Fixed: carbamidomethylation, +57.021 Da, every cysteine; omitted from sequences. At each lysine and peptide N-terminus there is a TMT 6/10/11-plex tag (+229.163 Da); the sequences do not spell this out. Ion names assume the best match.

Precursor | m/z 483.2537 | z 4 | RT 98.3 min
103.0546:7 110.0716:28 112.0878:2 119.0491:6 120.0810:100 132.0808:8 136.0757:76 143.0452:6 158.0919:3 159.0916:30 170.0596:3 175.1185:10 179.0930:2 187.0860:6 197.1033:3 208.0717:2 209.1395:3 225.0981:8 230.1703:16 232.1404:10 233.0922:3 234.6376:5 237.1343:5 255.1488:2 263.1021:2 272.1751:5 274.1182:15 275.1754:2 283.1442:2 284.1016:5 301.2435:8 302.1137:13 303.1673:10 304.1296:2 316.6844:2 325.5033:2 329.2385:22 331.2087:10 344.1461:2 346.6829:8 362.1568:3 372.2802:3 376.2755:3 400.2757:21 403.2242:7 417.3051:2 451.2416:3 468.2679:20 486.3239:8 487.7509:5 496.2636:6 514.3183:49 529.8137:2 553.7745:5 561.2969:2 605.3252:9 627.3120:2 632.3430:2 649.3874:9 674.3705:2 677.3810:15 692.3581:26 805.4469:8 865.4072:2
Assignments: 175.1185 [y1 +R] | 232.1404 [y2 +G] | 331.2087 [y3 +V] | 468.2679 [y4 +H] | 234.6376 [y4++] | 605.3252 [y5 +H] | 303.1673 [y5++] | 692.3581 [y6 +S] | 346.6829 [y6++] | 805.4469 [y7 +I] | 403.2242 [y7++] | 496.2636 [y8++ +W] | 553.7745 [y9++ +D] | 627.3120 [y10++ +F] | 329.2385 [b1 +V] | 400.2757 [b2 +A] | 514.3183 [b3 +N] | 677.3810 [b4 +Y] | 158.0919 [y1-NH3] | 451.2416 [y4-NH3] | 487.7509 [y8-NH3++] | 301.2435 [a1] | 372.2802 [a2] | 486.3239 [a3] | 649.3874 [a4] | 197.1033 [int(SH-CO)] | 209.1395 [int(HV-CO)] | 225.0981 [int(SH)] | 237.1343 [int(HV)] | 263.1021 [int(FD)] | 274.1182 [int(DW-CO)] | 302.1137 [int(DW)] | 344.1461 [int(SHH-H2O)] | 362.1568 [int(SHH)] | 110.0716 [immonium H] | 112.0878 [immonium R-NH3] | 120.0810 [immonium F] | 136.0757 [immonium Y] | 159.0916 [immonium W] | 230.1703 [cleaved tag]
Ranking:
1) VANYFDWISHHVGR	99%
PTMs: only the fixed ones
Elemental formula: C87[13C]4H129N24[15N]O22
Monoisotopic mass: 1928.9849 Da
Error: +0.4 ppm
Observed mass: 1928.986 Da

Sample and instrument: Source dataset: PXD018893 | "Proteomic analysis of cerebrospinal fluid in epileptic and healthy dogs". The origin of the sample is Canis lupus familiaris. The sample: material: cerebrospinal fluid. Digestion of the proteins employed trypsin. The mass spectrometer used for acquisition was Q Exactive Plus.